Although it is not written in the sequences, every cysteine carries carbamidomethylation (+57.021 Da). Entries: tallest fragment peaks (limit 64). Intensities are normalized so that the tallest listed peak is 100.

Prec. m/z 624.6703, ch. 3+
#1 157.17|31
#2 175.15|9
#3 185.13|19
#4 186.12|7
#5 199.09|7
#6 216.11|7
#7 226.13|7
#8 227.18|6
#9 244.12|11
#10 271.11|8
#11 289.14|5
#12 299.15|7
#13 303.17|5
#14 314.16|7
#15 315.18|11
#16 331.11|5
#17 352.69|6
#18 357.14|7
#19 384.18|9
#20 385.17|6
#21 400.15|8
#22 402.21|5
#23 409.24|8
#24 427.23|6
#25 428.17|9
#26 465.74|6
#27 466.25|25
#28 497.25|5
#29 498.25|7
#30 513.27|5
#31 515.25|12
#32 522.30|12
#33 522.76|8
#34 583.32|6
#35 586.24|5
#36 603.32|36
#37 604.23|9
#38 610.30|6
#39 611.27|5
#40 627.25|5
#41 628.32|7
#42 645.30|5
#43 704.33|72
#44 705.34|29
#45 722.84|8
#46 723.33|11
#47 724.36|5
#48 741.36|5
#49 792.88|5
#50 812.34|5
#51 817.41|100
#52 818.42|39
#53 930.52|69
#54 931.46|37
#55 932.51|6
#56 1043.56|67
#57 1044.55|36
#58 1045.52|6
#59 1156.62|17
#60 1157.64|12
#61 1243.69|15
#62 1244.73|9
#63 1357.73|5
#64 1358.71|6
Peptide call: LANESNSLLIITHYQR, confident
Modified residues: none
Molecular formula: C82H134N24O26
Theoretical neutral mass: 1870.9901 Da
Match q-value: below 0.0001
Protein match: FeS assembly ATPase SufC (Tery_4356, Q10WM6)
Position in protein: 210-225
Protein's organism: Trichodesmium erythraeum
Precursor neutral mass: 1870.989 Da
Fragment matches: y6 817.41; y5 704.33; y7 930.52; y8 1043.56; y6+i 818.42; y7+i 931.46; y4 603.32; y8+i 1044.55; a2 157.17; y5+i 705.34; y3 466.25; b2 185.13; y9 1156.62; y10 1243.69; y9+i 1157.64; b5 515.25; y8(2+) 522.30; y12(2+) 723.33; b6(2+) 315.18; y10+i 1244.73; b4 428.17; y1 175.15; y4+i 604.23; a3 271.11; b5-NH3 498.25; b3 299.15; y7(2+) 465.74; y5(2+) 352.69; y4-NH3 586.24; b5-H2O 497.25; y8-H2O(2+) 513.27; y2 303.17; y11 1357.73; b8-NH3 812.34

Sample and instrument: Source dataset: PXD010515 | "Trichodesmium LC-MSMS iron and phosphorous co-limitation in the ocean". The sample was taken from Trichodesmium erythraeum IMS101. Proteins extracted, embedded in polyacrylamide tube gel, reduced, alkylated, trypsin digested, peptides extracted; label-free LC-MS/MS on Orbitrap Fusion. Sample conditions: strain: IMS101. Proteins were proteolysed with trypsin. Run on Orbitrap Fusion. Fragment m/z values are accurate only to about 0.5.